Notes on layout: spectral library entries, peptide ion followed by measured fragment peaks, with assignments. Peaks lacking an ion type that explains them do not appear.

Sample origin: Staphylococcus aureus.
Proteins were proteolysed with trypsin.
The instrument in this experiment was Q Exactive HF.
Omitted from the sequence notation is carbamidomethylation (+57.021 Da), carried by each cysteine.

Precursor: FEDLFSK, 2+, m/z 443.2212
[120.081] 100 imm. F
[234.145] 17 y2
[249.124] 14 a2
[86.097] 11 imm. L/I
[129.102] 9 y1-18
[147.113] 9 y1
[381.213] 8 y3
[201.124] 7 internal-DL-28
[84.081] 7 imm. K-17
[245.077] 6 internal-ED
[229.118] 6 internal-DL
[102.055] 5 imm. E
[216.134] 4 y2-18
[130.086] 4 y1-17
[358.160] 3 internal-EDL
[609.324] 3 y5
[494.298] 3 y4
[392.145] 3 b3
[277.118] 3 b2
[235.108] 2 internal-FS
[376.187] 2 internal-DLF
[84.045] 1 imm. E-18
[207.113] 1 internal-FS-28
[340.150] 1 internal-EDL-18
[227.066] 1 internal-ED-18
[738.367] 1 y6
[363.203] 1 y3-18
[101.108] 1 imm. K
Est. probability: 0.99